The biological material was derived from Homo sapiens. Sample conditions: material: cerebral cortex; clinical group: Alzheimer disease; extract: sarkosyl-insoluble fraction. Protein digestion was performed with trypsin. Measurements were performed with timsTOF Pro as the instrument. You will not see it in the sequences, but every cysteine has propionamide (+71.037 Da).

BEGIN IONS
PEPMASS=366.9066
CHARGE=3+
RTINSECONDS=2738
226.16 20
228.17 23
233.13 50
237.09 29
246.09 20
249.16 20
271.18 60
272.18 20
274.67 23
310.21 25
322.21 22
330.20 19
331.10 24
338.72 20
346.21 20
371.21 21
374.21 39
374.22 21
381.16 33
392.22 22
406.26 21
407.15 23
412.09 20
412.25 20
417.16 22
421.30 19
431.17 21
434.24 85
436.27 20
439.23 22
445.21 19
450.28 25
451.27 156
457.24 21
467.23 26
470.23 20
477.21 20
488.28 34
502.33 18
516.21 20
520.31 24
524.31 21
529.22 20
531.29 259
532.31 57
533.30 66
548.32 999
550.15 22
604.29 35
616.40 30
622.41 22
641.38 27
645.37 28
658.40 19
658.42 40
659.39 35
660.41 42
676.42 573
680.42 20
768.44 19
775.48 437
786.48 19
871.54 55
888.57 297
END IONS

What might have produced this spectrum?
LPLVKPYLR (0.99)

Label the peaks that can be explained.
226.16 = int KP, 228.17 = int VK, 271.18 = y2-NH3, 274.67 = y4²⁺, 310.21 = int PLV, 330.20 = y5-NH3²⁺, 374.21 = int PYL, 406.26 = b7²⁺, 434.24 = y3-NH3, 436.27 = y7-NH3²⁺, 451.27 = y3, 488.28 = int VKPY, 531.29 = y4-NH3, 548.32 = y4, 659.39 = y5-NH3, 676.42 = y5, 775.48 = y6, 871.54 = y7-NH3, 888.57 = y7

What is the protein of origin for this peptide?
Clathrin heavy chain 2 (CLTCL1, P53675), residues 1445 to 1453; number of other genes with the same peptide: 1.